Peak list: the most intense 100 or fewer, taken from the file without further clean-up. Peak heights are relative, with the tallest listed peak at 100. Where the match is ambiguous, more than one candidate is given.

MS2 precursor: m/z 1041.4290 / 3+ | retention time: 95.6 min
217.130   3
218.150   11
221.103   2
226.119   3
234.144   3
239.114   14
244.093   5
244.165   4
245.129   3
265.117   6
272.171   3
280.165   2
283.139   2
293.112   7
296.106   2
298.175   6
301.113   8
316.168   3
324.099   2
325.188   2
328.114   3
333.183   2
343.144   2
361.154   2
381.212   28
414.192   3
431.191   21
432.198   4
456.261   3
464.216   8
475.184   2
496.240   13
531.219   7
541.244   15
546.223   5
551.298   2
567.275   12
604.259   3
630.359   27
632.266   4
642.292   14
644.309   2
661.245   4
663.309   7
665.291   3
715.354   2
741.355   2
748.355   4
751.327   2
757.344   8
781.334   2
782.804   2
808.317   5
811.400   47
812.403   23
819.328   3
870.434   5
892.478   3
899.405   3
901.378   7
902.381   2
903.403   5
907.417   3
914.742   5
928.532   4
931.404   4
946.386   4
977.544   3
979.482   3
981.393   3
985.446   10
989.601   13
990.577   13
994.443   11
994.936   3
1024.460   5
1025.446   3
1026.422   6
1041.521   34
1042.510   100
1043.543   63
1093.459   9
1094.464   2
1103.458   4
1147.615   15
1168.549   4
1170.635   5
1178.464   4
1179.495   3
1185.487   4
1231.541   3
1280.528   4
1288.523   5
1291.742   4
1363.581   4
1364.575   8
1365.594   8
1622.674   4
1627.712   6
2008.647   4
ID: YETHTGEQFWDNNHGQNYC(cam)VTC(cam)YAK, firm, 99%
Modified residues: carbamidomethylation on C19 and carbamidomethylation on C22
Molecular formula: C135H184N38O45S2
Calculated monoisotopic mass: 3121.2719 Da
Error: -2.2 ppm
Backbone bonds with an ion: 12 of 24
From protein: Protein phosphatase 1 binding protein, putative (A0A3Q0KQ98)
Protein's organism: Schistosoma mansoni
Residues the ladder does not order: Y1-E2, T3-H4, G6-Q8, W10-H14, G15-Y18, A24-K25
Peak annotations: 218.150 is y2, 265.117 is a2, 293.112 is b2, 381.212 is y3, 531.219 is b4, 541.244 is y4, 632.266 is b5, 642.292 is y5, 741.355 is y6, 901.378 is y7, 902.381 is y7 iso1, 946.386 is b8, 1093.459 is b9, 1094.464 is b9 iso1, 1288.523 is y10-H2O, 1363.581 is y11

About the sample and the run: Taxonomy: Schistosoma mansoni. Experimental condition: material: male posterior third (back end); time: adult, 45 days after mouse infection; sex: male. The peptides come from proteins digested with trypsin.